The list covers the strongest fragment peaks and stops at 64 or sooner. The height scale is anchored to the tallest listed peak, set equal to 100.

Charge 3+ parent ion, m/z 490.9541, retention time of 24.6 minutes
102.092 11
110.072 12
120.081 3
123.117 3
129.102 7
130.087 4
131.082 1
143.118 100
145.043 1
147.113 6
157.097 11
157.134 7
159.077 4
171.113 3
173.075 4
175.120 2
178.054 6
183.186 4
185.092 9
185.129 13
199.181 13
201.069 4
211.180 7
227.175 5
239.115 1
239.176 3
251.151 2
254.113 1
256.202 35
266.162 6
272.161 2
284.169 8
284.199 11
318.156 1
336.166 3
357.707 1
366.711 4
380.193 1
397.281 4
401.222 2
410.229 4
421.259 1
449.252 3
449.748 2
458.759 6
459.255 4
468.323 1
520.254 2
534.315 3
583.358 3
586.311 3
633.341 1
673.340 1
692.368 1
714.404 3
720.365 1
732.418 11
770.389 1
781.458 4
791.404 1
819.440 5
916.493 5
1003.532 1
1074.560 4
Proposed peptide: [Carbamidomethyl]-ILIASPSPTHIHK, 85%
Modified residues: carbamidomethylation on the N-terminus | Molecular formula: C67H111N19O18 | Error: +3.4 ppm | Explained intensity: 83% | Bonds covered: 10 of 12 | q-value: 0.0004
Ions assigned:
y1: 147.113
y2: 284.169
y4: 534.315
y6: 732.418
y6^2: 366.711
y7: 819.440
y7^2: 410.229
y8: 916.493
y8^2: 458.759
y9: 1003.532
y10: 1074.560
b1: 171.113
b2: 284.199
b3: 397.281
b4: 468.323
y1-18: 129.102
y1-17: 130.087
y2-18: 266.162
y6-18: 714.404
y6-18^2: 357.707
y7-18^2: 401.222
y8-18^2: 449.748
a1: 143.118
a2: 256.202
internal AS-28: 131.082
internal SP-28: 157.097
internal IA-28: 157.134
internal AS: 159.077
internal SP: 185.092
internal IA: 185.129
internal LI-28: 199.181
internal LI: 227.175
internal TH: 239.115
internal HI: 251.151
internal IAS: 272.161
internal PTH-18: 318.156
internal PTH: 336.166
internal PTHI: 449.252
internal PSPTH: 520.254
internal PTHIH: 586.311
internal PSPTHI: 633.341
immonium H: 110.072

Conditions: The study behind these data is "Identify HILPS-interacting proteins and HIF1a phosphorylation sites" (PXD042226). Species: Homo sapiens. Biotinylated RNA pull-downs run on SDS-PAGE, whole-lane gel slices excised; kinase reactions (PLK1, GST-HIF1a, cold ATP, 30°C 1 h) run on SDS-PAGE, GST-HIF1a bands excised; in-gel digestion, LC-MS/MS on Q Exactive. Sample details: material: in vitro kinase reaction (recombinant GST-HIF1a); treatment: kinase: PLK1 K82R (kinase-dead control). The digestion used trypsin. Recorded with HCD fragmentation (instrument: Q Exactive).